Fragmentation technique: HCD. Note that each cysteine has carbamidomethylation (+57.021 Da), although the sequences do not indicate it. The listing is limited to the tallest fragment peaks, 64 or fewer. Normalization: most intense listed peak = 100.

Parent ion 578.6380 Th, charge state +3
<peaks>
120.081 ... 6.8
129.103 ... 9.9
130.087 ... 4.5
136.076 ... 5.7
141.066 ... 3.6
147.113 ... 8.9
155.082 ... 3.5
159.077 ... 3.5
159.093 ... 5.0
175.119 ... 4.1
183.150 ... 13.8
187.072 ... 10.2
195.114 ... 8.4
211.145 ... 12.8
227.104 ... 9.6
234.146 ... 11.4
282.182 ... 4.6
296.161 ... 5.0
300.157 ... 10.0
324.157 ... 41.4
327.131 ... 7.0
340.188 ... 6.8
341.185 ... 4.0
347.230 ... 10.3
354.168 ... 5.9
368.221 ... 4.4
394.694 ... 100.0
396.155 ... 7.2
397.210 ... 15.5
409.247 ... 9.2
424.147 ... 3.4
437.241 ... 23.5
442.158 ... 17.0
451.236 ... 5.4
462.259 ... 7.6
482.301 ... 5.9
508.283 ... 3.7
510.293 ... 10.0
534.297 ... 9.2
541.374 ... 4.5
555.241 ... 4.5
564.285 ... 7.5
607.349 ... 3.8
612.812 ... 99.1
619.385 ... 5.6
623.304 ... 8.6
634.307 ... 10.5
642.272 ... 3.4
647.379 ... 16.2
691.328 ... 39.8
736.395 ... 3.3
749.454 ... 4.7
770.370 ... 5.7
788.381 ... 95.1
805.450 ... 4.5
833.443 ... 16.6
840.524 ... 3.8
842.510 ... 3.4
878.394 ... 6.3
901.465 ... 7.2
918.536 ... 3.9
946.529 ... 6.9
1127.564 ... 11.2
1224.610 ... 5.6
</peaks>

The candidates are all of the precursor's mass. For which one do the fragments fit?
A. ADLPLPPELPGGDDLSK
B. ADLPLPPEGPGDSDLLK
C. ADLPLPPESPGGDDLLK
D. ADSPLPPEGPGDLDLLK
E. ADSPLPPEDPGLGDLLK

The answer is ADLPLPPELPGGDDLSK, option A.

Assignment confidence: 99%
Ions assigned: 394.694 [y8 2+]; 612.812 [y12 2+]; 788.381 [y8]; 324.157 [int PPE]; 691.328 [y7]; 437.241 [int LPPE]; 442.158 [int PGGDD]; 833.443 [b8]; 647.379 [int PLPPEL]; 397.210 [b4]; 183.150 [int LP-CO]; 211.145 [int LP]; 234.146 [y2]; 1127.564 [y11]; 634.307 [y6]; 347.230 [y3]; 187.072 [b2]; 510.293 [b5]; 300.157 [b3]; 129.103 [y1-H2O]; 227.104 [int PE]; 534.297 [int PLPPE]; 147.113 [y1]; 195.114 [int PP]; 462.259 [y4]; 564.285 [y11 2+]; 901.465 [y9]; 327.131 [int PGGD]; 946.529 [b9]; 340.188 [int PEL]; 482.301 [a5]; 770.370 [y8-H2O]; 1224.610 [y12]; 451.236 [y9 2+]; 555.241 [int PGGDDL]; 130.087 [y1-NH3]; 805.450 [a8]; 918.536 [a9]; 607.349 [b6]; 159.077 [a2]; 155.082 [int PG]